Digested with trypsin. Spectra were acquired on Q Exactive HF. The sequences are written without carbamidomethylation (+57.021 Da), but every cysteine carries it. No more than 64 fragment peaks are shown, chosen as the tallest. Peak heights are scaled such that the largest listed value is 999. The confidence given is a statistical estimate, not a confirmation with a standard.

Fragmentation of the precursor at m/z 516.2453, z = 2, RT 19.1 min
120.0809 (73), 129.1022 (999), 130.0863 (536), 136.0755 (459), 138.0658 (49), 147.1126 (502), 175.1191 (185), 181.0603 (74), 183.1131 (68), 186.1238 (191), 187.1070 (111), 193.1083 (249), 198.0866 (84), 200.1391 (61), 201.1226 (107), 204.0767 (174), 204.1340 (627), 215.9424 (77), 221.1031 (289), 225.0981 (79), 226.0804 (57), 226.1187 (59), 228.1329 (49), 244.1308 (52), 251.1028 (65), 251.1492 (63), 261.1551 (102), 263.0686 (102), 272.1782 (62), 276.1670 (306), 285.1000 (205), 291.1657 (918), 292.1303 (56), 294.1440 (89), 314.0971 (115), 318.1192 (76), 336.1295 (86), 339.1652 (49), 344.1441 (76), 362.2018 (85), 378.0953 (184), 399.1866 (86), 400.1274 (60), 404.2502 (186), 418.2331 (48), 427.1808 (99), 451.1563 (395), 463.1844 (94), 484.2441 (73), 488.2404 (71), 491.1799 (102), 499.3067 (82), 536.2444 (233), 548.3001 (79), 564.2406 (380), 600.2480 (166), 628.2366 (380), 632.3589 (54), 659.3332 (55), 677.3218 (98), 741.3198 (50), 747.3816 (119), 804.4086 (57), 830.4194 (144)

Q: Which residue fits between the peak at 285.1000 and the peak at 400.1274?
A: A gap of 115.0274 fits aspartate (D), residue mass 115.0269.

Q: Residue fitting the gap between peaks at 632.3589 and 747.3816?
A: Spacing 115.0227 -> aspartate (D), residue mass 115.0269.

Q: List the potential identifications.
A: HM(ox)DDIISGK
P(correct): 0.99

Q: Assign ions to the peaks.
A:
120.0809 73 ?
129.1022 999 y1-H2O
130.0863 536 y1-NH3
136.0755 459 ?
138.0658 49 ?
147.1126 502 y1
175.1191 185 ?
181.0603 74 ?
183.1131 68 ?
186.1238 191 y2-H2O
187.1070 111 y2-NH3
193.1083 249 ?
198.0866 84 ?
200.1391 61 ?
201.1226 107 ?
204.0767 174 ?
204.1340 627 y2
215.9424 77 ?
221.1031 289 b2-CH4SO
225.0981 79 ?
226.0804 57 ?
226.1187 59 ?
228.1329 49 ?
244.1308 52 ?
251.1028 65 ?
251.1492 63 ?
261.1551 102 ?
263.0686 102 ?
272.1782 62 ?
276.1670 306 ?
285.1000 205 b2
291.1657 918 y3
292.1303 56 ?
294.1440 89 ?
314.0971 115 ?
318.1192 76 ?
336.1295 86 b3-CH4SO
339.1652 49 ?
344.1441 76 DDI internal
362.2018 85 ?
378.0953 184 M(ox)DD internal
399.1866 86 ?
400.1274 60 b3
404.2502 186 y4
418.2331 48 ?
427.1808 99 ?
451.1563 395 b4-CH4SO
463.1844 94 ?
484.2441 73 p-CH4SO++
488.2404 71 ?
491.1799 102 M(ox)DDI internal
499.3067 82 ?
536.2444 233 ?
548.3001 79 ?
564.2406 380 b5-CH4SO
600.2480 166 ?
628.2366 380 b5
632.3589 54 y6
659.3332 55 ?
677.3218 98 b6-CH4SO
741.3198 50 b6
747.3816 119 y7
804.4086 57 ?
830.4194 144 y8-CH4SO

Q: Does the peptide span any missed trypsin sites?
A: None present.

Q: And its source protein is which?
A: Ketol-acid reductoisomerase (NADP(+)) (ilvC, B4F1U6, Proteus mirabilis), residues 303 to 311.

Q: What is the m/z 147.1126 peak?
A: The m/z 147.1126 peak is y1, meaning the last residue (K), charge 1+.